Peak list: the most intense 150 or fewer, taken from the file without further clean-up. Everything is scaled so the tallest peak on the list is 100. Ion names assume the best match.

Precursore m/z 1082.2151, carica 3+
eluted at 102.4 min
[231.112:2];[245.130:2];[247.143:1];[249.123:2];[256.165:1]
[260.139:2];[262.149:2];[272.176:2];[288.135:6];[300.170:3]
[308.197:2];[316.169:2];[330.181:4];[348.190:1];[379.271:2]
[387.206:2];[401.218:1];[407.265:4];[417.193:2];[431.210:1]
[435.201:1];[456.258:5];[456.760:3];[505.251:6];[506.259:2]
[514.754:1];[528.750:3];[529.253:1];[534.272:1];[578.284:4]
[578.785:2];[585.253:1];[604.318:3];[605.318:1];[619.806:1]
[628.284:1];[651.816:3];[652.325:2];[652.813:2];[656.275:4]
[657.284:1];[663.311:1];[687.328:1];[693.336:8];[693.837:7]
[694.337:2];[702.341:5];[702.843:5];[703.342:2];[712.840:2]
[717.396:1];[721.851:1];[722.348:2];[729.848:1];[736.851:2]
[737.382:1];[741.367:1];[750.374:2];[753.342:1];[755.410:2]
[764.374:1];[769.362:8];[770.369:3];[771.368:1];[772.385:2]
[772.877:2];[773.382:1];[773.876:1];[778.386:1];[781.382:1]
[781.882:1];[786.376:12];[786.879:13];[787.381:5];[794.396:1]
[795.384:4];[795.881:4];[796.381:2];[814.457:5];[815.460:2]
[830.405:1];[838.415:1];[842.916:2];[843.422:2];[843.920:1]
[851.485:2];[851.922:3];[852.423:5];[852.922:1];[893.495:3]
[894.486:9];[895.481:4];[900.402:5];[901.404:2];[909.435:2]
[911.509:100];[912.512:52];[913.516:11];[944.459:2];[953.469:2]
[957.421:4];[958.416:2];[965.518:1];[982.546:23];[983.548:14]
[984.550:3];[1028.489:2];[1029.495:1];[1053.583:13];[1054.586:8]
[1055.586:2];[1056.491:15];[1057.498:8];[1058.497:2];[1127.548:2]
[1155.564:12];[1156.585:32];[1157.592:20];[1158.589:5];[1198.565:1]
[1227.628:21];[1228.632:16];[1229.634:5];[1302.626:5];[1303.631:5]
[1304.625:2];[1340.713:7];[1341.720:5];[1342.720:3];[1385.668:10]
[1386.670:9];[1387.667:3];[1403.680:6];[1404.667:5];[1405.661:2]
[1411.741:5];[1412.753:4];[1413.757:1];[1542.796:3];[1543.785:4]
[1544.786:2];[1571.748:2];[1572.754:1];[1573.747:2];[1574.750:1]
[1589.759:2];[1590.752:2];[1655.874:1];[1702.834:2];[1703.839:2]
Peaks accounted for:
* 911.509 = y(8)
* 912.512 = y(8)+i
* 1156.585 = y(11)
* 982.546 = y(9)
* 1227.628 = y(12)
* 1157.592 = y(11)+i
* 1228.632 = y(12)+i
* 1056.491 = b(10)
* 983.548 = y(9)+i
* 1053.583 = y(10)
* 786.879 = b(14)-H2O(2+)+i
* 1155.564 = b(11)
* 786.376 = b(14)-H2O(2+)
* 913.516 = y(8)+2i
* 1385.668 = b(13)-H2O
* 894.486 = y(8)-NH3
* 1386.670 = b(13)-H2O+i
* 693.336 = b(13)-H2O(2+)
* 1054.586 = y(10)+i
* 1057.498 = b(10)+i
* 769.362 = b(7)
* 693.837 = b(13)-H2O(2+)+i
* 1340.713 = y(13)
* 1403.680 = b(13)
* 288.135 = internal-TW
* 505.251 = y(4)
* 702.341 = b(13)(2+)
* 456.258 = y(8)(2+)
* 1302.626 = b(12)
* 1158.589 = y(11)+2i
* 1341.720 = y(13)+i
* 1229.634 = y(12)+2i
* 814.457 = y(7)
* 787.381 = b(14)-H2O(2+)+2i
* 852.423 = b(15)(2+)+i
* 900.402 = b(8)
* 1303.631 = b(12)+i
* 1411.741 = y(14)
* 702.843 = b(13)(2+)+i
* 1412.753 = y(14)+i
* 578.284 = b(11)(2+)
* 895.481 = y(8)-NH3+i
* 330.181 = internal-VFT-H2O
* 656.275 = b(6)
* 407.265 = internal-PPLV
* 795.384 = b(14)(2+)
* 957.421 = b(9)
* 795.881 = b(14)(2+)+i
* 1542.796 = y(15)
* 456.760 = y(8)(2+)+i
* 604.318 = y(5)
* 851.922 = b(15)(2+)
* 984.550 = y(9)+2i
* 770.369 = b(7)+i
* 651.816 = b(12)(2+)
* 1342.720 = y(13)+2i
* 300.170 = internal-WI
* 893.495 = y(8)-H2O
* 528.750 = b(10)(2+)
* 1387.667 = b(13)-H2O+2i
* 316.169 = internal-AIM
* 272.176 = internal-WI-CO
* 308.197 = internal-PPL
* 694.337 = b(13)-H2O(2+)+2i
* 387.206 = internal-MGVV
* 260.139 = internal-TW-CO
* 1058.497 = b(10)+2i
* 843.422 = b(15)-H2O(2+)+i
* 815.460 = y(7)+i
* 901.404 = b(8)+i
* 578.785 = b(11)(2+)+i
* 262.149 = y(2)
* 1590.752 = b(14)+i
* 1304.625 = b(12)+2i
* 1589.759 = b(14)
* 1702.834 = b(15)
* 703.342 = b(13)(2+)+2i
* 842.916 = b(15)-H2O(2+)
* 1703.839 = b(15)+i
* 1571.748 = b(14)-H2O
* 958.416 = b(9)+i
* 1573.747 = b(14)-H2O+2i
* 249.123 = internal-FT
* 796.381 = b(14)(2+)+2i
* 506.259 = y(4)+i
* 1055.586 = y(10)+2i
* 417.193 = internal-FTW-H2O
* 231.112 = internal-FT-H2O
* 245.130 = internal-IM
* 1572.754 = b(14)-H2O+i
* 1413.757 = y(14)+2i
* 401.218 = internal-TWI
* 852.922 = b(15)(2+)+2i
* 657.284 = b(6)+i
* 256.165 = internal-GVV
* 741.367 = a(7)
* 605.318 = y(5)+i
* 717.396 = y(6)
* 435.201 = internal-FTW
* 628.284 = a(6)
* 1655.874 = y(16)
* 534.272 = internal-VFTW
* 247.143 = internal-VF
* 348.190 = internal-VFT
* 431.210 = internal-WIM
* 843.920 = b(15)-H2O(2+)+2i
* 965.518 = y(9)-NH3
* 1574.750 = b(14)-H2O+3i
* 771.368 = b(7)+2i
* 529.253 = b(10)(2+)+i
Potential peptides:
#1 FGENHAIMGVVFTWIMALACAAPPLVGWSR (high)
Modifications: none
Elemental formula: C151H226N38O36S3
Theoretical neutral mass: 3243.6184 Da
Bonds covered: 22 of 29
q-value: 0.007
Protein match: Rhodopsin (Rho, P15409)
Location: 148-177
Measured neutral mass: 3243.623 Da
Order taken from the database: F1-A6, G27-W28, S29-R30

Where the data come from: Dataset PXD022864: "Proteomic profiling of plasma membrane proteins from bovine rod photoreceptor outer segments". Species in the dataset: Bos taurus and Mus musculus. Recorded for this sample: material: retina serial section; section number: 1. Protease used: trypsin. Fragmentation: HCD; instrument: Q Exactive HF.